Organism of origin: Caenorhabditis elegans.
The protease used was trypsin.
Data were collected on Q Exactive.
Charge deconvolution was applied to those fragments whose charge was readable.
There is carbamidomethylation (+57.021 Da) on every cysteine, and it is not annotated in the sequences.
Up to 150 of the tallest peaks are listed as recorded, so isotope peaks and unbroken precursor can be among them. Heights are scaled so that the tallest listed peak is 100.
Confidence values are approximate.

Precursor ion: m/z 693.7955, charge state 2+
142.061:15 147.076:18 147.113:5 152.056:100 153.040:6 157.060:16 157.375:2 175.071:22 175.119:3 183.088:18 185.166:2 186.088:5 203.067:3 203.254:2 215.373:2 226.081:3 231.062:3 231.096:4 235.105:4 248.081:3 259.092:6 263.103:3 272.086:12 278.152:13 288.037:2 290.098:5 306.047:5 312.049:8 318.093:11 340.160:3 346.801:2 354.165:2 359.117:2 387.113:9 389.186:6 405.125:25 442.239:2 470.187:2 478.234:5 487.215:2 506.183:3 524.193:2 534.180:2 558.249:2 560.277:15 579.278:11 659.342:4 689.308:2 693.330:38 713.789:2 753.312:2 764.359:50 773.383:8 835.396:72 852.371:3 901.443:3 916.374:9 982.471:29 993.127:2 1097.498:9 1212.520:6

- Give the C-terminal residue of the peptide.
  Lysine, K.

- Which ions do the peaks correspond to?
  147.11  y1
278.15  y2
478.23  y4
579.28  y5
764.36  y7
835.40  y8
982.47  y9
1097.50  y10
1212.52  y11
175.07  b2
290.10  b3
405.13  b4
389.19  y3-18
157.06  b2-18
272.09  b3-18
387.11  b4-18
534.18  b5-18
147.08  a2
186.09  internal-AN
203.07  internal-SD
231.06  internal-DD
235.11  internal-DF-28
263.10  internal-DF
318.09  internal-SDD

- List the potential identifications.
  SSDDFAANTAEMK (confidence 0.99)

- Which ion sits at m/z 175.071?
  You are looking at b2 at m/z 175.071, which corresponds to the first 2 residues (SS), charge 1+.

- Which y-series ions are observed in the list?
  y1, y2, y4, y5, y7, y8, y9, y10 and y11.